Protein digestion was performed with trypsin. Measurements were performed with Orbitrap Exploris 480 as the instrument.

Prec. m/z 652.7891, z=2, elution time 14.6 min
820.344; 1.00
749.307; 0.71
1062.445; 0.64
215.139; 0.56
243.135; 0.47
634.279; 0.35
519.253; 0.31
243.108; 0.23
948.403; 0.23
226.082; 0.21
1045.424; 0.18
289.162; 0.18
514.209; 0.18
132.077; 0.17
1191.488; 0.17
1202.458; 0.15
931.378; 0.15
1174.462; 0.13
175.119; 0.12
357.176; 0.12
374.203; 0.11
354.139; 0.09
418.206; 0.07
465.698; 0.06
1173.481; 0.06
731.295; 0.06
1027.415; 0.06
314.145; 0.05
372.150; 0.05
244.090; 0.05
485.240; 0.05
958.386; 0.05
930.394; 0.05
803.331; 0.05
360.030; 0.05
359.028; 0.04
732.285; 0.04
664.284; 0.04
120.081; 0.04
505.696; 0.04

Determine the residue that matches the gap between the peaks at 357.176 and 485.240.
The distance between the peaks is 128.064, which fits the residue mass of glutamine (Q), 128.059.

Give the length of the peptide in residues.
11 residues long.

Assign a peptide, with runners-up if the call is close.
IENQADDTENR
P(correct): 99%

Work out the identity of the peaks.
175.119 y1, 215.139 a2, 243.108 NQ internal, 243.135 b2, 289.162 y2, 314.145 NQA internal, 354.139 ENQ-18 internal, 357.176 b3, 372.150 ENQ internal, 418.206 y3, 465.698 y8-18(2+), 485.240 b4, 519.253 y4, 634.279 y5, 731.295 y6-18, 732.285 y6-17, 749.307 y6, 820.344 y7, 930.394 y8-18, 931.378 y8-17, 948.403 y8, 1045.424 y9-17, 1062.445 y9, 1173.481 y10-18, 1174.462 y10-17, 1191.488 y10

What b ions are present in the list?
b2, b3 and b4.